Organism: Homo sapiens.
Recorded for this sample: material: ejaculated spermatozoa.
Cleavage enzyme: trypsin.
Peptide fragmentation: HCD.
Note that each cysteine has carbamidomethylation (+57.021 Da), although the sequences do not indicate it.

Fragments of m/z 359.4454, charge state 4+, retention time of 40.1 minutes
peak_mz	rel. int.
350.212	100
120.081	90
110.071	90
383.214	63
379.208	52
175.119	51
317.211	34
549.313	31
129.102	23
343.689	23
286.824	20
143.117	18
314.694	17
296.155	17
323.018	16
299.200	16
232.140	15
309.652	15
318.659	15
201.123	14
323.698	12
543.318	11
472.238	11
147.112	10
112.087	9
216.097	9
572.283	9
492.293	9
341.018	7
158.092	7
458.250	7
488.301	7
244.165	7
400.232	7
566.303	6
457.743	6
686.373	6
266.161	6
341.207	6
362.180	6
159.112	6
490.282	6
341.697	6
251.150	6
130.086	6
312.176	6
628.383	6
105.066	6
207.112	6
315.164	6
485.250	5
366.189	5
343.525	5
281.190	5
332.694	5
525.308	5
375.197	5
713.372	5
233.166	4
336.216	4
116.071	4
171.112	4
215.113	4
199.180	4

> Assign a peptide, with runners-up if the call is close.
* HKTGPN(deam)LHGLFGR | near certain

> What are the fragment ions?
175.119 (y1) | 232.140 (y2) | 379.208 (y3) | 492.293 (y4) | 549.313 (y5) | 686.373 (y6) | 343.689 (y6²⁺) | 400.232 (y7²⁺) | 457.743 (y8²⁺) | 266.161 (b2) | 318.659 (b6²⁺) | 375.197 (b7²⁺) | 296.155 (b8³⁺) | 472.238 (b9²⁺) | 315.164 (b9³⁺) | 158.092 (y1-NH3) | 215.113 (y2-NH3) | 362.180 (y3-NH3) | 309.652 (b6-H2O²⁺) | 143.117 (internal GL-CO) | 171.112 (internal GL) | 251.150 (internal LH) | 110.071 (imm. H) | 112.087 (imm. R-NH3) | 120.081 (imm. F)

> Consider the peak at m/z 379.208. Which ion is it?
m/z 379.208 = y3; the last 3 residues (FGR), charge 1+.

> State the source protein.
Cytochrome c (CYCS, P99999), residues 27 to 39.

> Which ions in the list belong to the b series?
b2, b6, b7, b8 and b9.